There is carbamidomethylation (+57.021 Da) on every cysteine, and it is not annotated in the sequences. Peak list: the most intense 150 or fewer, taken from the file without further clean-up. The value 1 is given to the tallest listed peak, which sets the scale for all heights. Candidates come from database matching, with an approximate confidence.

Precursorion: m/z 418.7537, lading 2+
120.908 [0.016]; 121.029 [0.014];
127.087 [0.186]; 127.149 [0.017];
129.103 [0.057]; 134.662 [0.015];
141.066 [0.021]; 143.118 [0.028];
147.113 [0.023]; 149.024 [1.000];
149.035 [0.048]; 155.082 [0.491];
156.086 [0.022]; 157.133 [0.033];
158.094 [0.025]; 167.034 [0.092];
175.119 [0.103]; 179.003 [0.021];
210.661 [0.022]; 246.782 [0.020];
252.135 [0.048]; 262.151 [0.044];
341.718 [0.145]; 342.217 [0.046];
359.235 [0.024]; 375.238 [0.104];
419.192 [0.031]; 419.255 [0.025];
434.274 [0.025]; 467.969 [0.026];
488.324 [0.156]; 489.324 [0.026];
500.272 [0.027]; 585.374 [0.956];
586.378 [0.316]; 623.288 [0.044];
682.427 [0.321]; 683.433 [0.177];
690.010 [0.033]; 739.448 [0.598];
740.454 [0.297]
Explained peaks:
| m/z | ion |
|---|---|
| 127.09 | a2 |
| 155.08 | b2 |
| 156.09 | b2 isotope |
| 158.09 | y1-NH3 |
| 175.12 | y1 |
| 252.14 | b3 |
| 262.15 | y2 |
| 341.72 | y6²⁺ |
| 342.22 | y6²⁺ isotope |
| 375.24 | y3 |
| 488.32 | y4 |
| 489.32 | y4 isotope |
| 585.37 | y5 |
| 586.38 | y5 isotope |
| 682.43 | y6 |
| 683.43 | y6 isotope |
| 739.45 | y7 |
| 740.45 | y7 isotope |
Proposed peptides:
1) PGPPLISR - very strong, 99%
Modifications: none | Chemical formula: C38H65N11O10 | Calculated mass: 835.4916 Da | Precursor mass error: +1.5 ppm | Protein: Receptor-type tyrosine-protein phosphatase U (PTPRU, Q92729) | Protein's organism: Homo sapiens

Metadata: Sample source (organism): Homo sapiens. The protein sample was treated with trypsin for digestion. Fragmentation = HCD.